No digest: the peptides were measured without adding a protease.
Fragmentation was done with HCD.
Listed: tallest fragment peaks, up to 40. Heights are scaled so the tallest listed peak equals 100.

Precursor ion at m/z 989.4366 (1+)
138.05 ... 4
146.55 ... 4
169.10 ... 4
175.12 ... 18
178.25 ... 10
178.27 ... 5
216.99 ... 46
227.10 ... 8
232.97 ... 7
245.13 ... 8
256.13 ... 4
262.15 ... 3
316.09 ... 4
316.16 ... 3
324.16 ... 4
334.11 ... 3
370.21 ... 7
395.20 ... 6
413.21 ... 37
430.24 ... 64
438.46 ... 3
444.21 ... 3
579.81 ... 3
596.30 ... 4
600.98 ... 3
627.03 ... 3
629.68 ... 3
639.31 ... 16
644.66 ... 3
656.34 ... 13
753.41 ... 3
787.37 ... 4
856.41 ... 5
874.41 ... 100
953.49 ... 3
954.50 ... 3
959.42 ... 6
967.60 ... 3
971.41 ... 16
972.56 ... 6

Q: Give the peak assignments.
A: y1+ (175.12), y2+ (262.15), y4+ (430.24), y6+ (656.34), y7+ (787.37), y8+ (874.41), b3+ (334.11), y4-NH3+ (413.21), y6-NH3+ (639.31), int. PA (169.10), int. PE (227.10), int. PAS (256.13), int. PEP (324.16)

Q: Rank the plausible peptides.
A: DSMPEPASR
Assignment confidence: 0.99

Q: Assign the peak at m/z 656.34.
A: That's y6+ at m/z 656.34, in other words the last 6 residues (PEPASR), charge 1+.

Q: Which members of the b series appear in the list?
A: b3.

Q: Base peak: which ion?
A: The identity of the m/z 874.41 peak is y8+: the last 8 residues (SMPEPASR), charge 1+.